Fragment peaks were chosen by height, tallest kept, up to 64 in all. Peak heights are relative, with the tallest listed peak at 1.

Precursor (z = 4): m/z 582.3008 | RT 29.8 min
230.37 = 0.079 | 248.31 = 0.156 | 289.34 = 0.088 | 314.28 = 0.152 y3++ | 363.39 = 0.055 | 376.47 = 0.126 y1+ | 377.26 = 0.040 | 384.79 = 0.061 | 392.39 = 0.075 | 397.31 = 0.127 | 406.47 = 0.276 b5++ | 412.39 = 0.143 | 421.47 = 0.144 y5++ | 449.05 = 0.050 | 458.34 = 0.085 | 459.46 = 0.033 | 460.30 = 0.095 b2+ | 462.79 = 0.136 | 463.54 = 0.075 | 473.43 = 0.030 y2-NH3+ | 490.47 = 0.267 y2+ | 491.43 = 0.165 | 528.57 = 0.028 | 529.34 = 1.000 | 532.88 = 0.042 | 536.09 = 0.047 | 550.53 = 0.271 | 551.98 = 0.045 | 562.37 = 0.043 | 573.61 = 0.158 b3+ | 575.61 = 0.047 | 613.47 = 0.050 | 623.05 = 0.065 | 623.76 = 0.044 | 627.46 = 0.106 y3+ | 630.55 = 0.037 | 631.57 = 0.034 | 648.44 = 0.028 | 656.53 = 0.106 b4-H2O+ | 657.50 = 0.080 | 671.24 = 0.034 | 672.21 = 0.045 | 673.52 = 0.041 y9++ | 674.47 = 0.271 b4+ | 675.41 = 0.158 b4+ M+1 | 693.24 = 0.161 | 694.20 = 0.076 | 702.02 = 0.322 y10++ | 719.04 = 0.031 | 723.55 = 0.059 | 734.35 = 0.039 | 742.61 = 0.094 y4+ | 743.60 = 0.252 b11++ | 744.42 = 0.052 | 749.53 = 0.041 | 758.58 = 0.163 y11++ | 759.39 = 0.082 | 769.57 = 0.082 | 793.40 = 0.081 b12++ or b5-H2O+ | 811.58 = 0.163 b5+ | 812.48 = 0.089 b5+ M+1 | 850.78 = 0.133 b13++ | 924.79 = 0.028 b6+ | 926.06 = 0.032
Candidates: {"(tmt)-TEITHLGTC(cam)QDVN(deam)HNK(tmt)": "75%", "(tmt)-TEITHLGTC(cam)Q(deam)DVNHNK(tmt)": "15%"}
Positional isomers that this scan does not fully resolve.
Organism: Mus musculus
Precursor neutral mass: 2325.174 Da

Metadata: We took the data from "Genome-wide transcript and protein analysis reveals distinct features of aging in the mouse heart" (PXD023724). Derived from Mus musculus. Sample conditions: strain: Diversity Outbred; material: heart; mixed in run: 10 mice of ages 6, 12 and 18 months, both sexes. The enzyme used for digestion was trypsin. Run on Orbitrap Fusion, fragmented with CID. MS2 resolution: low (0.5 m/z tolerance).